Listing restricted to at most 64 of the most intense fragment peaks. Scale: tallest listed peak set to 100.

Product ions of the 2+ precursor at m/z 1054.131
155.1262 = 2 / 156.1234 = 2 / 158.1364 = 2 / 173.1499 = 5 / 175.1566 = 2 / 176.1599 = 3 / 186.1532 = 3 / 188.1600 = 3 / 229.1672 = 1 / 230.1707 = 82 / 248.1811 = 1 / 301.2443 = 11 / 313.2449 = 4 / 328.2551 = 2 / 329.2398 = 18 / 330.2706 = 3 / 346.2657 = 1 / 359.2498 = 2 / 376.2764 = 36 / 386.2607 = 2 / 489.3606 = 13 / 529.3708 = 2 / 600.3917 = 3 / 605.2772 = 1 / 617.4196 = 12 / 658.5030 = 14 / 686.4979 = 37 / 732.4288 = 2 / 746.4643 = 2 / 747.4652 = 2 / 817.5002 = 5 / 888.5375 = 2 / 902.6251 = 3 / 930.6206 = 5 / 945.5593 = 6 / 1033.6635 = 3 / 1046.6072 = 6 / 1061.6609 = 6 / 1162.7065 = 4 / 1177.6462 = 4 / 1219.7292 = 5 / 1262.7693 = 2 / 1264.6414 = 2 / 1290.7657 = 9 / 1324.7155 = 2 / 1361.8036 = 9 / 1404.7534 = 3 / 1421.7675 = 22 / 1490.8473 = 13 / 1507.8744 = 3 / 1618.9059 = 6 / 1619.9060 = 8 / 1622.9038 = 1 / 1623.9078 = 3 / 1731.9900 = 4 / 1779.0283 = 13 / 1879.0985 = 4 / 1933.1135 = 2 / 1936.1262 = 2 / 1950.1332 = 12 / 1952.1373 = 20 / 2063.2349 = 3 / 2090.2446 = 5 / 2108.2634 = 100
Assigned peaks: 230.1707 (intact tag), 301.2443 (a1), 329.2398 (b1), 359.2498 (y1-NH3), 376.2764 (y1), 489.3606 (y2), 600.3917 (y3-NH3), 605.2772 (internal PFMTGA), 617.4196 (y3), 658.5030 (a2), 686.4979 (b2), 746.4643 (y4), 817.5002 (y5), 888.5375 (y6), 902.6251 (a4), 930.6206 (b4), 945.5593 (y7), 1033.6635 (a5), 1046.6072 (y8), 1061.6609 (b5), 1162.7065 (b6), 1177.6462 (y9), 1219.7292 (b7), 1262.7693 (a8), 1290.7657 (b8), 1324.7155 (y10), 1361.8036 (b9), 1404.7534 (y11-NH3), 1421.7675 (y11), 1490.8473 (b10), 1618.9059 (b11), 1619.9060 (b11 iso1), 1731.9900 (b12), 1779.0283 (y12)
Rank 1: [TMT6plex]-VK[TMT6plex]PFMTGAAEQIK[TMT6plex] [secure, 99%]
Elemental formula: C88[13C]12H166N19[15N]3O24S
Theoretical neutral mass: 2106.2480 Da
Bonds covered: 12 of 12
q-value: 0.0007
Neutral mass: 2106.247 Da

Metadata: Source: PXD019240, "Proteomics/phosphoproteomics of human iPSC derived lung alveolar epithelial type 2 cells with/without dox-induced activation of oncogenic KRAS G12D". Species: Homo sapiens. Sample conditions: strain: iPSC line with NKX2-1 GFP and SFTPC tdTomato reporters; material: iPSC-derived alveolar epithelial type 2 cells; genotype: doxycycline-inducible KRAS G12D in AAVS1; extract: whole proteome; tmt mix: doxycycline vs vehicle. Digested with trypsin. Spectrometer: Q Exactive HF-X. Peaks come from MaxQuant's processed lists, in which most multiply charged fragments are given as 1+.